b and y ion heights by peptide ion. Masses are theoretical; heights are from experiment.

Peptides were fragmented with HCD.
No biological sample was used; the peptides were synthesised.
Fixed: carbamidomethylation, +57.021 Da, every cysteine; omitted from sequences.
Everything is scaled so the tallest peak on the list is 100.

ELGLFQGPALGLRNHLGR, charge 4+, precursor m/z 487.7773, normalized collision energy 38
> mz[175.119]=19 [y1+]
> mz[232.140]=9 [y2+]
> mz[243.134]=6 [b2+]
> mz[300.155]=10 [b3+]
> mz[345.224]=7 [y3+]
> mz[376.717]=2 [y6++]
> mz[401.907]=6 [y11+++]
> mz[413.239]=5 [b4+]
> mz[420.914]=1 [y12+++]
> mz[433.259]=4 [y7++]
> mz[461.770]=54 [y8++]
> mz[482.283]=7 [y4+]
> mz[518.312]=39 [y9++]
> mz[550.318]=2 [y15+++]
> mz[553.831]=49 [y10++]
> mz[560.308]=1 [b5+]
> mz[596.326]=9 [y5+]
> mz[602.357]=42 [y11++]
> mz[630.868]=100 [y12++]
> mz[694.897]=20 [y13++]
> mz[768.431]=9 [y14++]

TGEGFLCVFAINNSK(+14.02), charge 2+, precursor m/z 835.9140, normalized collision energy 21
> mz[159.076]=4 [b2+]
> mz[161.128]=3 [y1+]
> mz[248.160]=4 [y2+]
> mz[288.119]=9 [b3+]
> mz[345.140]=8 [b4+]
> mz[362.203]=7 [y3+]
> mz[476.246]=52 [y4+]
> mz[492.209]=29 [b5+]
> mz[589.330]=26 [y5+]
> mz[590.313]=4 [y10++]
> mz[605.293]=43 [b6+]
> mz[660.367]=50 [y6+]
> mz[663.847]=4 [y11++]
> mz[692.358]=12 [y12++]
> mz[756.879]=19 [y13++]
> mz[765.324]=20 [b7+]
> mz[785.390]=5 [y14++]
> mz[807.436]=92 [y7+]
> mz[864.392]=41 [b8+]
> mz[906.504]=45 [y8+]
> mz[1011.460]=22 [b9+]
> mz[1066.535]=100 [y9+]
> mz[1082.498]=14 [b10+]
> mz[1179.619]=61 [y10+]
> mz[1195.582]=25 [b11+]
> mz[1309.625]=3 [b12+]
> mz[1326.688]=8 [y11+]
> mz[1383.709]=11 [y12+]
> mz[1423.667]=3 [b13+]

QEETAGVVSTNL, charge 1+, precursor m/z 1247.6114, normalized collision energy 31
> mz[246.145]=22 [y2+]
> mz[258.108]=47 [b2+]
> mz[387.151]=71 [b3+]
> mz[434.225]=19 [y4+]
> mz[488.199]=34 [b4+]
> mz[533.293]=14 [y5+]
> mz[559.236]=19 [b5+]
> mz[616.257]=48 [b6+]
> mz[715.326]=100 [b7+]
> mz[814.394]=48 [b8+]
> mz[901.426]=12 [b9+]

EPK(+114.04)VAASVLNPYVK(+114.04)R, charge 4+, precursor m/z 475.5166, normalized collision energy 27
> mz[175.119]=9 [y1+]
> mz[258.666]=2 [y3++]
> mz[340.198]=2 [y4++]
> mz[388.724]=95 [y5++]
> mz[397.228]=1 [y9+++]
> mz[417.257]=36 [y2+]
> mz[445.746]=17 [y6++]
> mz[448.745]=2 [b8++]
> mz[469.241]=3 [b3+]
> mz[502.288]=11 [y7++]
> mz[505.287]=4 [b9++]
> mz[516.325]=81 [y3+]
> mz[551.822]=5 [y8++]
> mz[562.309]=3 [b10++]
> mz[568.309]=2 [b4+]
> mz[595.338]=9 [y9++]
> mz[630.857]=5 [y10++]
> mz[639.346]=3 [b5+]
> mz[666.375]=2 [y11++]
> mz[679.389]=20 [y4+]
> mz[692.367]=10 [b12++]
> mz[710.383]=2 [b6+]
> mz[776.441]=100 [y5+]
> mz[797.415]=4 [b7+]
> mz[890.484]=29 [y6+]
> mz[896.484]=6 [b8+]
> mz[1003.568]=10 [y7+]
> mz[1123.611]=1 [b10+]

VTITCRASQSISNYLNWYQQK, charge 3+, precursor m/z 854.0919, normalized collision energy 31
> mz[138.089]=5 [y2++]
> mz[147.113]=29 [y1+]
> mz[201.123]=70 [b2+]
> mz[275.171]=27 [y2+]
> mz[314.207]=6 [b3+]
> mz[403.230]=37 [y3+]
> mz[415.255]=9 [b4+]
> mz[509.261]=10 [b9++]
> mz[552.777]=21 [b10++]
> mz[566.293]=92 [y4+]
> mz[652.835]=9 [b12++]
> mz[709.856]=5 [b13++]
> mz[731.387]=14 [b6+]
> mz[752.373]=56 [y5+]
> mz[772.381]=5 [y12++]
> mz[791.388]=39 [b14++]
> mz[802.424]=16 [b7+]
> mz[866.416]=100 [y6+]
> mz[889.456]=28 [b8+]
> mz[979.500]=84 [y7+]
> mz[1017.515]=42 [b9+]
> mz[1073.510]=7 [y17++]
> mz[1079.523]=5 [b18++]
> mz[1104.547]=62 [b10+]
> mz[1124.034]=15 [y18++]
> mz[1142.563]=18 [y8+]
> mz[1143.552]=9 [b19++]
> mz[1180.576]=19 [y19++]
> mz[1217.631]=37 [b11+]
> mz[1231.100]=8 [y20++]
> mz[1256.606]=27 [y9+]
> mz[1304.663]=12 [b12+]
> mz[1343.638]=47 [y10+]
> mz[1418.706]=22 [b13+]
> mz[1581.769]=8 [b14+]

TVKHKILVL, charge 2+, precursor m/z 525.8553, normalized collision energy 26
> mz[132.102]=3 [y1+]
> mz[201.123]=7 [b2+]
> mz[231.170]=12 [y2+]
> mz[329.218]=1 [b3+]
> mz[344.254]=1 [y3+]
> mz[410.774]=13 [b7++]
> mz[425.797]=23 [y7++]
> mz[460.308]=100 [b8++]
> mz[475.331]=3 [y8++]
> mz[585.433]=3 [y5+]
> mz[594.372]=2 [b5+]
> mz[707.456]=7 [b6+]
> mz[722.492]=16 [y6+]
> mz[820.540]=10 [b7+]
> mz[850.587]=13 [y7+]
> mz[919.609]=2 [b8+]

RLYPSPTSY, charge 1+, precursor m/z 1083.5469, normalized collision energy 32
> mz[269.113]=12 [y2+]
> mz[270.192]=15 [b2+]
> mz[433.256]=27 [b3+]
> mz[467.214]=100 [y4+]
> mz[554.246]=16 [y5+]
> mz[617.341]=33 [b5+]
> mz[651.298]=60 [y6+]
> mz[814.362]=38 [y7+]
> mz[815.441]=18 [b7+]
> mz[902.473]=59 [b8+]

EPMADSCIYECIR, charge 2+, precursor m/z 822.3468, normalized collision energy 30
> mz[175.119]=22 [y1+]
> mz[227.103]=6 [b2+]
> mz[288.203]=8 [y2+]
> mz[429.180]=2 [b4+]
> mz[448.234]=31 [y3+]
> mz[577.276]=40 [y4+]
> mz[740.340]=100 [y5+]
> mz[757.825]=12 [y12++]
> mz[853.424]=48 [y6+]
> mz[1013.454]=51 [y7+]
> mz[1100.486]=83 [y8+]
> mz[1215.513]=75 [y9+]
> mz[1286.550]=45 [y10+]
> mz[1417.591]=20 [y11+]

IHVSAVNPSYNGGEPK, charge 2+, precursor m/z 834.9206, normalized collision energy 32
> mz[147.113]=4 [y1+]
> mz[244.166]=28 [y2+]
> mz[251.150]=100 [b2+]
> mz[350.219]=46 [b3+]
> mz[430.230]=2 [y4+]
> mz[437.251]=7 [b4+]
> mz[487.251]=8 [y5+]
> mz[508.288]=14 [b5+]
> mz[601.294]=8 [y6+]
> mz[607.356]=11 [b6+]
> mz[721.399]=9 [b7+]
> mz[764.357]=6 [y7+]
> mz[778.379]=12 [y15++]
> mz[851.389]=3 [y8+]
> mz[948.442]=45 [y9+]
> mz[1062.485]=25 [y10+]
> mz[1161.553]=14 [y11+]
> mz[1182.590]=2 [b11+]
> mz[1232.591]=12 [y12+]
> mz[1319.623]=46 [y13+]
> mz[1418.691]=39 [y14+]
> mz[1425.676]=3 [b14+]